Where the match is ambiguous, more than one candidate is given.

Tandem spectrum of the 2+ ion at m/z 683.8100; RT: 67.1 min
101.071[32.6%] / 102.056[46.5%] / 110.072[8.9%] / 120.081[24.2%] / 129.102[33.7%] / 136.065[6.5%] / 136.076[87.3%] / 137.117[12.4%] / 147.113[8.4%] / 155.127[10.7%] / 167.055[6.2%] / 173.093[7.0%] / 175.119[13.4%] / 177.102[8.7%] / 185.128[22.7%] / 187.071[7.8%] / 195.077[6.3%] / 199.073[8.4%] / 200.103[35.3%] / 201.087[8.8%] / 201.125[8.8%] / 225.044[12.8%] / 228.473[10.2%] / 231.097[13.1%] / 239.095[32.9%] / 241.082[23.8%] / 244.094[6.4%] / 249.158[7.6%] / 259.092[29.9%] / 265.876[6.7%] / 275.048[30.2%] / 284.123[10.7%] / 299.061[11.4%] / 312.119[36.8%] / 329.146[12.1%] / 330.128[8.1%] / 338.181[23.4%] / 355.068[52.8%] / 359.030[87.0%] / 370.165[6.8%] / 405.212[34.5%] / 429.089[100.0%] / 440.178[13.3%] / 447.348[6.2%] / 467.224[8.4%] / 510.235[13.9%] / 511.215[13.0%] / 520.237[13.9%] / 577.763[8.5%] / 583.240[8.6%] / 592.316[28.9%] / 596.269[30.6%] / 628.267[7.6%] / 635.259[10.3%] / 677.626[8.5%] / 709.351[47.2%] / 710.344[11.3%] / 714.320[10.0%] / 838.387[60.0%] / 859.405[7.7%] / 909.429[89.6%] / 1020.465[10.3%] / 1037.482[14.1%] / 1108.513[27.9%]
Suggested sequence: EEAQAEIEQ(+0.98)YR (99%)
Calculated mass: 1365.6048 Da; Precursor error: +0.4 ppm; Bonds covered: 9 of 10; From protein: V-type proton ATPase subunit G 1 (ATP6V1G1, O75348); Location: 38-48; Species: Homo sapiens; Order not shown by the fragments: none
What each peak is:
* 101.071 = immonium Q
* 102.056 = a1
* 136.076 = immonium Y
* 173.093 = internal EA-CO
* 175.119 = y1
* 200.103 = internal AQ
* 201.087 = internal EA
* 231.097 = a2
* 241.082 = b2-H2O
* 259.092 = b2
* 312.119 = b3-H2O
* 329.146 = internal EAQ
* 330.128 = b3
* 338.181 = y2
* 440.178 = b4-H2O
* 467.224 = y3
* 510.235 = y8-H2O(2+)
* 511.215 = b5-H2O
* 596.269 = y4
* 709.351 = y5
* 838.387 = y6
* 909.429 = y7
* 1020.465 = y8-NH3
* 1037.482 = y8
* 1108.513 = y9

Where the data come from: In terms of species, the sample is from Homo sapiens. Proteolysis: trypsin. Ions fragmented via HCD.